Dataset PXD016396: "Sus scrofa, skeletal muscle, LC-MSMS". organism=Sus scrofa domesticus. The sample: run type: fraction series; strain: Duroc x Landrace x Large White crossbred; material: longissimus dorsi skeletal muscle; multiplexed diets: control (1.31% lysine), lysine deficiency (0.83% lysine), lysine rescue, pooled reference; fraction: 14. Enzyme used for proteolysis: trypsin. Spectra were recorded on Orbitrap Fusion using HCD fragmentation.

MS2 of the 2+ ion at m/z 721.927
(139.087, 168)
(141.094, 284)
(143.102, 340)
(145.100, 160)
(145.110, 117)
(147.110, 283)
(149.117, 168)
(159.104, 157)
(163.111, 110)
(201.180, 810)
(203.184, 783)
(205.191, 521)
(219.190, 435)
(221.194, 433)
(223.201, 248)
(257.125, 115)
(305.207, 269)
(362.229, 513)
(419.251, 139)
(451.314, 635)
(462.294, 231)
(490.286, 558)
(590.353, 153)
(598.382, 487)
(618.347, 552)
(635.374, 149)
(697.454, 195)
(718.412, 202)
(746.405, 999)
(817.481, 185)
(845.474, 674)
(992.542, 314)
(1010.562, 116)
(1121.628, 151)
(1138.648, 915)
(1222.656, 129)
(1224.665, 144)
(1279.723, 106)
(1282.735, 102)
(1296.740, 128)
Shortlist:
* [+304.2054]-GQQQVFK[+304.2054] | firm
Modifications: an iTRAQ 8-plex tag on the N-terminus and an iTRAQ 8-plex tag on K7; Theoretical neutral mass: 1441.8503 Da; Bond coverage: 6 of 6; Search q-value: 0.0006; Neutral mass: 1441.839 Da; Stretches of unproven order: none
Peak assignments:
- 746.405: b4
- 845.474: b5
- 451.314: y1
- 490.286: b2
- 618.347: b3
- 362.229: b1
- 598.382: y2
- 992.542: b6
- 462.294: a2
- 718.412: a4
- 697.454: y3
- 817.481: a5
- 590.353: a3
- 257.125: internal-QQ